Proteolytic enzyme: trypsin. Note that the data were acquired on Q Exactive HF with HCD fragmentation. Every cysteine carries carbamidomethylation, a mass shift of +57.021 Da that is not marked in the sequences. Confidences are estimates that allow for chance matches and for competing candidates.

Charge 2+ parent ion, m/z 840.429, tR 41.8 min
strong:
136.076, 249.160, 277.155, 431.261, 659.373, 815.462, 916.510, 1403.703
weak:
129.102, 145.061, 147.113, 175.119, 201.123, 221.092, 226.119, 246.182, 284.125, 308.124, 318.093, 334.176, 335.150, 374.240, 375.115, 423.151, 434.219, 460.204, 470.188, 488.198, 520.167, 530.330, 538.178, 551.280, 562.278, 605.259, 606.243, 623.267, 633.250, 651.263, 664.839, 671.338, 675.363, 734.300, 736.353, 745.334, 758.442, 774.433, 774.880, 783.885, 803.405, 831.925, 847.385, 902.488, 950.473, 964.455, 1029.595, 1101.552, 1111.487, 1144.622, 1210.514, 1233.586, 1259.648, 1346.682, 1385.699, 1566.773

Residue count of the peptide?
17 residues long.

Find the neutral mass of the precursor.
1678.843 Da. Working: subtract the proton mass 1.00728 from the m/z, then multiply by 2.

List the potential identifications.
IYGSDDLTGVEVGGAVK 99%

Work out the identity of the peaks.
249.160 is a(2), 916.510 is y(10), 1403.703 is y(15), 815.462 is y(9), 136.076 is imm(Y), 659.373 is y(7), 277.155 is b(2), 431.261 is y(5), 1029.595 is y(11), 1259.648 is y(13), 530.330 is y(6), 1144.622 is y(12), 334.176 is b(3), 1346.682 is y(14), 783.885 is y(16)²⁺, 651.263 is b(6), 758.442 is y(8), 147.113 is y(1), 633.250 is b(6)-H2O, 423.151 is internal YGSD, 1566.773 is y(16), 1385.699 is y(15)-H2O, 246.182 is y(2), 375.115 is internal GSDD, 129.102 is y(1)-H2O, 774.880 is y(16)-H2O²⁺, 221.092 is internal YG, 374.240 is y(4), 623.267 is a(6), 308.124 is internal YGS, 847.385 is b(8)-H2O, 318.093 is internal SDD, 664.839 is y(14)-H2O²⁺, 145.061 is internal GS

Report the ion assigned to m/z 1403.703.
At m/z 1403.703: y(15), corresponding to the last 15 residues (GSDDLTGVEVGGAVK), charge 1+.

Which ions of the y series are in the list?
y1, y2, y4, y5, y6, y7, y8, y9, y10, y11, y12, y13, y14, y15 and y16.